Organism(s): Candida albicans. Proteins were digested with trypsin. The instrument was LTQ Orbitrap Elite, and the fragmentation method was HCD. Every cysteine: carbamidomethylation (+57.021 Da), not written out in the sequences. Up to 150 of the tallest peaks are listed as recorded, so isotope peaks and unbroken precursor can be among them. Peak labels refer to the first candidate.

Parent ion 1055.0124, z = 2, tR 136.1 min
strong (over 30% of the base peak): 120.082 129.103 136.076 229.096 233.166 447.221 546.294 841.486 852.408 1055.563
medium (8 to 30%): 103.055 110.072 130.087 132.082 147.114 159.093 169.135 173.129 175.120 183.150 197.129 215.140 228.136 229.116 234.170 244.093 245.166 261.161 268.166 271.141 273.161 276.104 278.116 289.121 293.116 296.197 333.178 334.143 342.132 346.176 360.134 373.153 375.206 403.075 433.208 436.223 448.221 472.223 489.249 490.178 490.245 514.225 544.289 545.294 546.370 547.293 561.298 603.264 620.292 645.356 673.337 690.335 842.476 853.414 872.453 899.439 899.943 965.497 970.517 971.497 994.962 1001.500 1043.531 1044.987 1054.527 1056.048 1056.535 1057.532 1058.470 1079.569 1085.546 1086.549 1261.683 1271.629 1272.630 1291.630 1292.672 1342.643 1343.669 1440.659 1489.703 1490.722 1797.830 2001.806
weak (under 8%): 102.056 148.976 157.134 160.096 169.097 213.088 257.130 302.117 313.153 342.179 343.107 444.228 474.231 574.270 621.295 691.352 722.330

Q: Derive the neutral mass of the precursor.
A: First m/z − 1.00728, then × 2: 2108.010 Da.

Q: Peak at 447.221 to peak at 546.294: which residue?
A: They sit 99.073 apart, and that matches valine (V) (residue mass 99.068).

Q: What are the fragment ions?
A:
y1 +K: 147.114
y3 +GE: 333.178
y4 +N: 447.221
y5 +V: 546.294
y6 +V: 645.356
y8 +PV: 841.486
y9 +E: 970.517
y10 +D: 1085.546
y11 +W: 1271.629
y12 +A: 1342.643
y13 +F: 1489.703
b2 +FI: 261.161
b3 +N: 375.206
b4 +N: 489.249
b5 +M: 620.292
y1-H2O: 129.103
y1-NH3: 130.087
b4-NH3: 472.223
b5-NH3: 603.264
a2: 233.166
internal-VNG: 271.141
internal-PVV: 296.197
internal-DEP: 342.132
internal-INN: 342.179
internal-NNM: 360.134
internal-AWD: 373.153
immonium E: 102.056
immonium F: 120.082
immonium W: 159.093
immonium W isotope: 160.096
a2 isotope: 234.170
y4 isotope: 448.221
y5 isotope: 547.293
b5 isotope: 621.295
y10 isotope: 1086.549
y11 isotope: 1272.630

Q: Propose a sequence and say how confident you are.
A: FINNMFAWDEPVVVNGEK
Confidence in the match: 0.99
Lower-ranked matches: nothing close

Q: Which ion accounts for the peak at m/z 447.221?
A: m/z 447.221 corresponds to y4, i.e. the last 4 residues (NGEK), charge 1+.

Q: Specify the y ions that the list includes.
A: y1, y3, y4, y5, y6, y8, y9, y10, y11, y12 and y13.

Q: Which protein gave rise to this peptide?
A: Cam1-1p (CAM1-1, A0A1D8PNN8), residues 391 to 408; number of other genes with the same peptide: 1.

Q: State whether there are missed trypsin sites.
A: No site was missed.